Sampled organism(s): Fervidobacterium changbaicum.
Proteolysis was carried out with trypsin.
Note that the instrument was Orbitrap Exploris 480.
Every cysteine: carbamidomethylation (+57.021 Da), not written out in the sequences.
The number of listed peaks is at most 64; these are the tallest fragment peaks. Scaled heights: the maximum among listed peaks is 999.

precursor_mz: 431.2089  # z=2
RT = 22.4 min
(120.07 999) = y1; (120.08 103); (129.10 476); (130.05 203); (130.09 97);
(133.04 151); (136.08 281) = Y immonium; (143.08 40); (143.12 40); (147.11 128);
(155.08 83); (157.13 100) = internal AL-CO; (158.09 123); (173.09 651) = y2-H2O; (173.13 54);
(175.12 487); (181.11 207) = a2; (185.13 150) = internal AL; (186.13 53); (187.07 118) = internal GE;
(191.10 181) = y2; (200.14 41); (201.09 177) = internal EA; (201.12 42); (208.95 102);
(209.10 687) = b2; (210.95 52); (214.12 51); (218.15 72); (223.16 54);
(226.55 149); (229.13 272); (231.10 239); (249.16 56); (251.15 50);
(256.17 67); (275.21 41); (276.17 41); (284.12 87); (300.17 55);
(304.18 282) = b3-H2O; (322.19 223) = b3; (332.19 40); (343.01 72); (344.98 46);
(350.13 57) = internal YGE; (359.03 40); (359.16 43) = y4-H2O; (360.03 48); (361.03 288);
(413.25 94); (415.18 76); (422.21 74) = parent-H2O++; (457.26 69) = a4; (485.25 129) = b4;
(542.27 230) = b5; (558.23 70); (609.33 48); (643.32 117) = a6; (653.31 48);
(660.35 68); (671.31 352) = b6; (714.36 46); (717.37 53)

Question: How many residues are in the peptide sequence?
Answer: 8 residues.

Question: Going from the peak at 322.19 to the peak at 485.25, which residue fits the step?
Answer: The two peaks differ by 163.06; this matches tyrosine (Y), residue mass 163.06.

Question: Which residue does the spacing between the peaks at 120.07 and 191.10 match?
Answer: Gap 71.03: alanine (A), residue mass 71.04.

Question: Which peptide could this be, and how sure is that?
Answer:
- HALYGEAT (very high, 99%)